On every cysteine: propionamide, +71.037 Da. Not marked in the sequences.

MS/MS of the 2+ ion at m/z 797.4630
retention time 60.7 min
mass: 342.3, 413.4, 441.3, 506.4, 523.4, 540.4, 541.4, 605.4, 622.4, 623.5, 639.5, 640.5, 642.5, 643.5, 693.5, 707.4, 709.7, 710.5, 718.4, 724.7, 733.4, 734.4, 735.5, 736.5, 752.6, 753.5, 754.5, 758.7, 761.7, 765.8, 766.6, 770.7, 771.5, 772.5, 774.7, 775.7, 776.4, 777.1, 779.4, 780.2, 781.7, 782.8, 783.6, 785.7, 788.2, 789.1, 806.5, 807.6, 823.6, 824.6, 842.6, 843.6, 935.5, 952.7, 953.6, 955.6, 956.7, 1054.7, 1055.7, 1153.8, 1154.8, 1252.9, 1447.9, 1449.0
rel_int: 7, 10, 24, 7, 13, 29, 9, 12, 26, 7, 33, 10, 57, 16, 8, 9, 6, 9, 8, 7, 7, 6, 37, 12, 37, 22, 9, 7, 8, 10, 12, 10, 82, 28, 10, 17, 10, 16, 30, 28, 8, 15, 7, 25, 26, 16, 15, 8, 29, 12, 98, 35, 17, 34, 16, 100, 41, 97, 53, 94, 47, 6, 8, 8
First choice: LNNVVVIAEPIDGLK
Certainty: very high
Competing matches: none
Modified residues: none
Explained intensity: 74%
From protein: Glycine reductase complex component B subunits alpha and beta (Selenoprotein PB alpha/beta) (grdE, Q185M5)
Neutral mass: 1592.911 Da
Stretches of unproven order: L1-N3, P10-L14
Identified fragments: {"b3": 342.3, "a4": 413.4, "b4": 441.3, "b5-NH3": 523.4, "b5": 540.4, "b5 isotope": 541.4, "b6-NH3": 622.4, "b6-NH3 isotope": 623.5, "b6": 639.5, "b6 isotope": 640.5, "y6": 642.5, "y6 isotope": 643.5, "a7": 724.7, "b7-NH3": 735.5, "b7-NH3 isotope": 736.5, "b7": 752.6, "y7": 771.5, "y7 isotope": 772.5, "b8": 823.6, "y8": 842.6, "y8 isotope": 843.6, "b9-NH3": 935.5, "b9": 952.7, "b9 isotope": 953.6, "y9": 955.6, "y9 isotope": 956.7, "y10": 1054.7, "y10 isotope": 1055.7, "y11": 1153.8, "y11 isotope": 1154.8, "y12": 1252.9, "b14": 1447.9, "b14 isotope": 1449.0}

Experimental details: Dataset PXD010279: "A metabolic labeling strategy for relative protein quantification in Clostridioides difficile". The specimen is from Clostridioides difficile 630. The protein sample was treated with trypsin for digestion. Recorded with CID fragmentation (instrument: LTQ Orbitrap Velos). Low-resolution MS/MS; allow 0.5 m/z on fragment masses.